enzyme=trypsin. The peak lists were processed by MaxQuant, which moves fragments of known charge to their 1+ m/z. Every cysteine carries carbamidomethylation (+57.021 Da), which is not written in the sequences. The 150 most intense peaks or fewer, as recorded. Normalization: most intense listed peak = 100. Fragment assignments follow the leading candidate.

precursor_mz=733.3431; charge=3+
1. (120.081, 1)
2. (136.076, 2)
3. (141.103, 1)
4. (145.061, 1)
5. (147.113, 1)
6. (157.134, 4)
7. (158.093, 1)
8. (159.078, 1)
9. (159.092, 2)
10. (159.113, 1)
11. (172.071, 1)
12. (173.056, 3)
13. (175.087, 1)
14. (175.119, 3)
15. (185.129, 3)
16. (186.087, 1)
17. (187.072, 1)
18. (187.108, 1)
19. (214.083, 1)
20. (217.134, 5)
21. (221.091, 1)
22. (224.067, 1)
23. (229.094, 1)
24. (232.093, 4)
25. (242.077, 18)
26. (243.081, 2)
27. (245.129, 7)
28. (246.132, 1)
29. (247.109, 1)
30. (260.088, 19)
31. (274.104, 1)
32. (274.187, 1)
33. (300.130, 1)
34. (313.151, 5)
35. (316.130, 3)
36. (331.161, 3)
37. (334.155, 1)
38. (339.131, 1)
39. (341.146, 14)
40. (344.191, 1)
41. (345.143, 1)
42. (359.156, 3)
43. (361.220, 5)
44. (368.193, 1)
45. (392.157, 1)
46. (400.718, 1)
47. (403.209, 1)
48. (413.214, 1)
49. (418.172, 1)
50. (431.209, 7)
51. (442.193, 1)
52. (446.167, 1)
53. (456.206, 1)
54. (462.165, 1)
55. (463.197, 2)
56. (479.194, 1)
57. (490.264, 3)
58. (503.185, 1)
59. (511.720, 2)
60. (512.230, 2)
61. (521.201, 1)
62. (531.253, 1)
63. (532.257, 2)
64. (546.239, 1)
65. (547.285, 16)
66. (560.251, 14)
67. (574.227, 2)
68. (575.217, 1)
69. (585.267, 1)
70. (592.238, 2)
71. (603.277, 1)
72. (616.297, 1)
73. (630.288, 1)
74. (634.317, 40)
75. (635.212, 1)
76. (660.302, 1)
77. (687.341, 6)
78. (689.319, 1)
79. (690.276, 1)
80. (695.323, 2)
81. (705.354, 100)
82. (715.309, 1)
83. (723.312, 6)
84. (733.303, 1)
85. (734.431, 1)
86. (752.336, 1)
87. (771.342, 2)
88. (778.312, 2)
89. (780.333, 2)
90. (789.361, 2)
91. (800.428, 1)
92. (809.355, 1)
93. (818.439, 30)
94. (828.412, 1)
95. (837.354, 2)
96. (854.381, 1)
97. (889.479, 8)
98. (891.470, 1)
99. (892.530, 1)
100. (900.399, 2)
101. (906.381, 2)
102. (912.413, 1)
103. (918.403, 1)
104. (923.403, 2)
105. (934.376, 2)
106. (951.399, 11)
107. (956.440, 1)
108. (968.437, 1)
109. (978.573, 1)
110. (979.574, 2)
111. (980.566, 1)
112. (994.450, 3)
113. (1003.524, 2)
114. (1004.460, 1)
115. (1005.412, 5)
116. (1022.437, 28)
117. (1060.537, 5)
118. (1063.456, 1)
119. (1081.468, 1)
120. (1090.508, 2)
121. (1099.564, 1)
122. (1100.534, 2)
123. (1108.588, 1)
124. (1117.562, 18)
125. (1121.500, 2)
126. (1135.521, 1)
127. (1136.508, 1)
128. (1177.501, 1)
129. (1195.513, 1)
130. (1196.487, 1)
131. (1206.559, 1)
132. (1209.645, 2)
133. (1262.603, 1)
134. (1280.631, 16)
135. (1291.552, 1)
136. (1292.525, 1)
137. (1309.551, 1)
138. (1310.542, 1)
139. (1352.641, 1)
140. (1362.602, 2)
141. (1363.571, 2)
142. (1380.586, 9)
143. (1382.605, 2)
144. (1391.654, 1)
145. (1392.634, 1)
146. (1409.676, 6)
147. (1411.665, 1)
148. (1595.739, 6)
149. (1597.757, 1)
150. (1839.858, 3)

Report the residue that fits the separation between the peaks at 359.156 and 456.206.
Taking the difference yields 97.050, in agreement with proline (P), residue mass 97.053.

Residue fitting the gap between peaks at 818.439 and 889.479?
Here the gap is 71.040, a match for alanine (A) with its residue mass of 71.037.

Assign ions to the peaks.
120.081 immonium F, 136.076 immonium Y, 145.061 a2+, 157.134 AI-CO internal, 158.093 y1-NH3+, 159.078 AS internal, 159.092 immonium W, 159.113 SV-CO internal, 172.071 GN internal, 173.056 b2+, 175.119 y1+, 185.129 AI internal, 186.087 NA internal, 187.072 GE internal, 187.108 SV internal, 217.134 PF-CO internal, 221.091 YG internal, 229.094 GGN internal, 232.093 a3+, 242.077 b3-H2O+, 243.081 b3-H2O+ 13C, 245.129 PF internal, 246.132 PF internal 13C, 260.088 b3+, 274.104 SGE internal, 274.187 y2+, 300.130 GGNA internal, 316.130 WE internal, 331.161 a4+, 334.155 FW internal, 341.146 b4-H2O+, 344.191 y3-NH3+, 345.143 ASGE internal, 359.156 b4+, 361.220 y3+, 392.157 YGGN internal, 400.718 y8-H2O++, 431.209 PFW internal, 456.206 b5+, 463.197 FWE internal, 479.194 WEY internal, 490.264 y4+, 547.285 y5+, 560.251 PFWE internal, 585.267 b6-H2O+, 603.277 b6+, 634.317 y6+, 687.341 y7-H2O+, 705.354 y7+, 723.312 PFWEY internal, 771.342 b7-H2O+, 780.333 PFWEYG internal, 789.361 b7+, 800.428 y8-H2O+, 818.439 y8+, 889.479 y9+, 900.399 b8-H2O+, 918.403 b8+, 1003.524 y10+, 1060.537 y11+, 1063.456 b9-H2O+, 1081.468 b9+, 1100.534 y12-NH3+, 1117.562 y12+, 1177.501 b11-H2O+, 1195.513 b11+, 1262.603 y13-H2O+, 1280.631 y13+, 1291.552 b12-H2O+, 1292.525 b12-NH3+, 1309.551 b12+, 1363.571 b13-NH3+, 1380.586 b13+, 1391.654 y14-H2O+, 1392.634 y14-NH3+, 1409.676 y14+, 1595.739 y15+, 1839.858 y17+

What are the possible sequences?
DGSVPFWEYGGNAIASGESVR (99%)